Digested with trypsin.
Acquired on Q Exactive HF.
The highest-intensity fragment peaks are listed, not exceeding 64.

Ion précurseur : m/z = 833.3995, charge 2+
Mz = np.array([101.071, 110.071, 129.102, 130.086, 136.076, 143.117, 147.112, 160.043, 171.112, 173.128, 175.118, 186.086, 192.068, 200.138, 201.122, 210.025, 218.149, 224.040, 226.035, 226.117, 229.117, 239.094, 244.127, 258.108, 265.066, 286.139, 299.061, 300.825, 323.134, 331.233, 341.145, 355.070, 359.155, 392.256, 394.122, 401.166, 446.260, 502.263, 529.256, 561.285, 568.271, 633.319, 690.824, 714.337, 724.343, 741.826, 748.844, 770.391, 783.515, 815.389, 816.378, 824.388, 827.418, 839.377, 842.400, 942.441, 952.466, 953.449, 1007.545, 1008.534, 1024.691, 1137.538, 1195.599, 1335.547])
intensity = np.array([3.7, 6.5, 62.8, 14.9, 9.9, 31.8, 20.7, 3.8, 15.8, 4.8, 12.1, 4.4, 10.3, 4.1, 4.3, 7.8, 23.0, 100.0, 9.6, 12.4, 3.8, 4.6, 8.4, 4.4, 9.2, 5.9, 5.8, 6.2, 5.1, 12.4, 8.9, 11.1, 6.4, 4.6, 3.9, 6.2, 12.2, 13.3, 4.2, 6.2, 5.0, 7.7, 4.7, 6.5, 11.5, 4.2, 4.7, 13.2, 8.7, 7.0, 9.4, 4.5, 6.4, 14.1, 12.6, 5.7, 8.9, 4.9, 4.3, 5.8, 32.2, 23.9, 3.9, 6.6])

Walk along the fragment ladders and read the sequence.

Precursor: m/z 833.3995; charge: 2+; neutral mass: 1664.784 Da.

From the C-terminus, the y series, with water plus one proton (19.018) as its origin:
y1 147.112: +128.094 = K
y2 218.149: +71.037 = A
y3 331.233: +113.084 = L/I
y4 446.260: +115.027 = D
y5 561.285: +115.025 = D
y6 724.343: +163.058 = Y
y7 839.377: +115.034 = D
y8 952.466: +113.089 = L/I
y10 1137.538: +185.072 = a gap, perhaps A + N, or G + Q
From the last y ion to the whole peptide (MH+): 528.25 = residues not identified by this step

Here is the b series, read from the N-terminus and starting from a proton (1.007):
b2 171.112: +170.105 = a gap, perhaps A + V, or G + L/I
b3 286.139: +115.027 = D
b4 401.166: +115.027 = D
b5 529.256: +128.090 = K
b7 714.337: +185.081 = a gap, perhaps A + N, or G + Q
b8 827.418: +113.081 = L/I
b9 942.441: +115.023 = D
b? 1335.547: +393.106 = residues not identified by this step
From the final b ion to the whole peptide (MH+ minus water): 312.23 = residues not identified by this step

Together the steps give [170.105 Da]DDK[185.081 Da]LDYDDLAK, with each open stretch written as its mass. Leu and Ile weigh the same, so both are written L.

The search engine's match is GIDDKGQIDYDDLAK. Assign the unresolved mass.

170.105 Da is GI, whose residues add up to 170.106.
185.081 Da is GQ, whose residues add up to 185.080.
Peptide mass: 1664.789 Da (calculated).

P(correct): 0.99
Peak labels: y_1-H2O 129.10 | a_2 143.12 | y_10 1137.54 | y_2 218.15 | y_1 147.11 | b_2 171.11 | y_1-NH3 130.09 | y_7 839.38 | y_3 331.23 | y_4 446.26 | y_6 724.34 | imm Y 136.08 | y_8 952.47 | y_11(2+) 633.32 | b_12 1335.55 | b_7 714.34 | internal-DDK 359.16 | b_8 827.42 | b_4 401.17 | y_5 561.29 | b_3 286.14 | b_9 942.44 | b_6-H2O 568.27 | y_12(2+) 690.82 | prec-H2O(2+) 824.39 | y_2-NH3 201.12 | b_5 529.26 | y_2-H2O 200.14 | internal-DYD 394.12 | imm Q 101.07